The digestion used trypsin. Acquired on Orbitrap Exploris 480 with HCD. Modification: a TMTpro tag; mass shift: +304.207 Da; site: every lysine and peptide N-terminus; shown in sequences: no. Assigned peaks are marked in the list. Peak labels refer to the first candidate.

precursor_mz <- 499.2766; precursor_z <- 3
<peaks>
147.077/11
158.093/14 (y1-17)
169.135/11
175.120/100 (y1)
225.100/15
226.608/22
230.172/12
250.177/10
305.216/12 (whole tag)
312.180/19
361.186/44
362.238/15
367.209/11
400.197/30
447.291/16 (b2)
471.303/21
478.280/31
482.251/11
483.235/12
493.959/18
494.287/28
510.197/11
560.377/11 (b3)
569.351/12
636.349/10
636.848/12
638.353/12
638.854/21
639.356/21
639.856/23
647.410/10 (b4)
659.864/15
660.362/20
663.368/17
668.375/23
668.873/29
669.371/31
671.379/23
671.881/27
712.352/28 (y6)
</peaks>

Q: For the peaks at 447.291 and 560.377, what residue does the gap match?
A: The gap is 113.086, which matches leucine or isoleucine (L/I), residue mass 113.084.

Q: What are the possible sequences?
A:
#1 AALSHGSHQQR [99%]

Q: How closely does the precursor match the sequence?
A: Using the theoretical m/z of 499.2731, one obtains an error of +6.9 ppm.

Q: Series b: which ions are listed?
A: b2, b3 and b4.

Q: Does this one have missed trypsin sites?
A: There are none.

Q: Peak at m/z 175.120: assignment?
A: Ion y1 is the peak at m/z 175.120: the last residue (R), charge 1+.